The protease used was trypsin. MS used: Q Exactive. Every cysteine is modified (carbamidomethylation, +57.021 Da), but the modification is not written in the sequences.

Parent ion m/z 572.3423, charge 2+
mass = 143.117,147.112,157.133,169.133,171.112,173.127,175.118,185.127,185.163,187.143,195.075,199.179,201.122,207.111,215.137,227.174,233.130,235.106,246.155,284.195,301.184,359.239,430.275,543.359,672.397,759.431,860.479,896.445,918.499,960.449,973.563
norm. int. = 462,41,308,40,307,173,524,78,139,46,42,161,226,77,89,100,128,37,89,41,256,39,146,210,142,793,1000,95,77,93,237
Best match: GILTSELALAR - 99%
Modifications: none | Chemical formula: C50H90N14O16 | Error: +3.6 ppm | Matched intensity: 77% | Bonds covered: 9 of 10 | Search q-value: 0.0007 | Precursor neutral mass: 1142.670 Da | Stretches of unproven order: G1-I2
Labelled peaks: y8+ at 860.48, y7+ at 759.43, y1+ at 175.12, a2+ at 143.12, int(LA-CO) at 157.13, b2+ at 171.11, y9+ at 973.56, y5+ at 543.36, int(IL-CO) at 199.18, y4+ at 430.28, y6+ at 672.40, int(IL) at 227.17, int(LT) at 215.14, y2+ at 246.16, int(LA) at 185.13, int(LT-CO) at 187.14, b3+ at 284.20, y3+ at 359.24